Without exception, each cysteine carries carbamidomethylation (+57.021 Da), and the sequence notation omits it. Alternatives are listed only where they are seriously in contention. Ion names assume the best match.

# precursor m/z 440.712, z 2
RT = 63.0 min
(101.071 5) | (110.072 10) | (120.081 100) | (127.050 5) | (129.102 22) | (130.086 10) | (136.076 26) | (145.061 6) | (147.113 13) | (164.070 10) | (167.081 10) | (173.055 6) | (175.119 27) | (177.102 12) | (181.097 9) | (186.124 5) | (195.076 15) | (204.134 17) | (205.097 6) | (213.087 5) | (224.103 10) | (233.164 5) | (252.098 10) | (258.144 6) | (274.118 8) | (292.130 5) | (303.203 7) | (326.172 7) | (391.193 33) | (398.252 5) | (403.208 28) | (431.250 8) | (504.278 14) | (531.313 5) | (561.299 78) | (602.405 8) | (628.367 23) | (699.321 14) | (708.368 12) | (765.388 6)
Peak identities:
| m/z | ion |
|---|---|
| 175.12 | y1 +R |
| 391.19 | y3 +SE |
| 504.28 | y4 +I |
| 561.30 | y5 +G |
| 708.37 | y6 +F |
| 765.39 | y7 +G |
| 173.06 | b2 +N(deam)G |
| 145.06 | a2 |
| 292.13 | a3 |
| 177.10 | internal GF-28 |
| 205.10 | internal GF |
| 258.14 | internal GIS |
| 120.08 | F immonium |
Peptide matches:
  N(deam)GFGISER	0.99
PTMs: deamidation on N1
Backbone bonds with an ion: 6 of 7
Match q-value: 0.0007
Protein: Junctophilin-1 (Jph1, Q9ET80)
Organism: Mus musculus
Precursor neutral mass: 879.409 Da

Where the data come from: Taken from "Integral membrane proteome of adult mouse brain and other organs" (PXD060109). Sample organism: Mus musculus. Sample conditions: genotype: wild type; material: skeletal muscle; extract: integral membrane fraction (carbonate-extracted); time: adult. Peptides were generated by digestion with trypsin.